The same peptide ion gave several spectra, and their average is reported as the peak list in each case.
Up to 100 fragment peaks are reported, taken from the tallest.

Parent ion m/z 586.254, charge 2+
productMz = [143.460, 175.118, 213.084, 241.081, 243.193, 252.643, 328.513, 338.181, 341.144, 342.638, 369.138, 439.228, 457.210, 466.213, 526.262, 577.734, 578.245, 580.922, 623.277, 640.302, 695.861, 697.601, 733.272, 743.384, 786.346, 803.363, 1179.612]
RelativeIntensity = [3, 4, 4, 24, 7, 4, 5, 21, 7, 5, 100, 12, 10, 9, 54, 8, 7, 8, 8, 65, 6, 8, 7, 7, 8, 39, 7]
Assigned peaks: y1 = 175.118, a2 = 213.084, b2 = 241.081, y2 = 338.181, a3 = 341.144, b3 = 369.138, y3 = 439.228, y7-H2O^2 = 457.210, y7^2 = 466.213, y4 = 526.262, prec-NH3^2 = 577.734, prec-NH3^2 M+1 = 578.245, y5-NH3 = 623.277, y5 = 640.302, b6 = 733.272, y6 = 803.363
Rank 1: E[-18.0106]EQYNSTYR
Match confidence: 99%
Could also be: none
Modifications: cyclisation to pyroglutamate on E1; Formula: C50H70N14O19; Monoisotopic mass: 1170.4942 Da; Bonds covered: 7 of 8

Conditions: The peptide ions were fragmented by HCD.